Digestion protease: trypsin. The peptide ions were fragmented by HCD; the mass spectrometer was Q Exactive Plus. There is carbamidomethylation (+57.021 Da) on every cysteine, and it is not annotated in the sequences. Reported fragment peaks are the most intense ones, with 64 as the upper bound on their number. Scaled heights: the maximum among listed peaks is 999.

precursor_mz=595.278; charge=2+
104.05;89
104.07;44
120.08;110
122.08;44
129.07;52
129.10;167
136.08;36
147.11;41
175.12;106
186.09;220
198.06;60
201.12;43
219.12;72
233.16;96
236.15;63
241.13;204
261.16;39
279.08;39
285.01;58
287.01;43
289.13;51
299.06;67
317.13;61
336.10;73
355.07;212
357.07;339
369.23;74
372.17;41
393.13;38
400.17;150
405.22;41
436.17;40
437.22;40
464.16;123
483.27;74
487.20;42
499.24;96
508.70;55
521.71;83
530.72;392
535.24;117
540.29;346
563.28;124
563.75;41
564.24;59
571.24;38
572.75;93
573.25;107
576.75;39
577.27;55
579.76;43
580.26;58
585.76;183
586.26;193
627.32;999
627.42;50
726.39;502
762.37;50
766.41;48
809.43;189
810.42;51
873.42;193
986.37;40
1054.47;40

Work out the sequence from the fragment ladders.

In neutral form, the 2+ precursor at m/z 595.278 has a mass of 1188.541 Da.

Beginning at water plus a proton (19.018), read the y ions from the C-terminus:
y1 175.12: +156.10 = R
y3 369.23: +194.11 = a gap consistent with P + P
y ion 483.27: +114.04 = a gap consistent with N, or G + G
y ion 540.29: +57.02 = G
y ion 627.32: +87.03 = S
y ion 726.39: +99.07 = V
y ion 873.42: +147.03 = M(+15.99)
Subtract the last y ion from the whole peptide (MH+): 316.13 = perhaps C(+57.02) + R (order unknown)

From a start of one proton (1.007), the b ions read from the N-terminal end:
b ion 129.07: +128.06 = perhaps Q, or A + G (order unknown)
b ion 186.09: +57.02 = G
b ion 317.13: +131.04 = M
b ion 464.16: +147.03 = M(+15.99)

Combined: <128.06>GMM(+15.99)VSG<114.04><194.11>R. These steps give only the mass of each gap.

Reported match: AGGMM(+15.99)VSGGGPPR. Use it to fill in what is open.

128.06 = AG (calculated 128.059)
114.04 = GG (calculated 114.043)
194.11 = PP (calculated 194.106)
Peptide mass: 1188.538 Da (calculated).

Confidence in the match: near certain
Annotation: 104.05 (imm. M); 129.07 (b_2); 175.12 (y_1); 186.09 (b_3); 289.13 (a_4); 317.13 (b_4); 336.10 (internal-GMM(+15.99)); 369.23 (y_3); 393.13 (internal-GGMM(+15.99)); 400.17 (b_5-64); 405.22 (y_9-64(2+)); 437.22 (y_9(2+)); 464.16 (b_5); 483.27 (y_5); 499.24 (b_6-64); 540.29 (y_6); 563.28 (prec-64(2+)); 627.32 (y_7); 726.39 (y_8); 809.43 (y_9-64); 873.42 (y_9)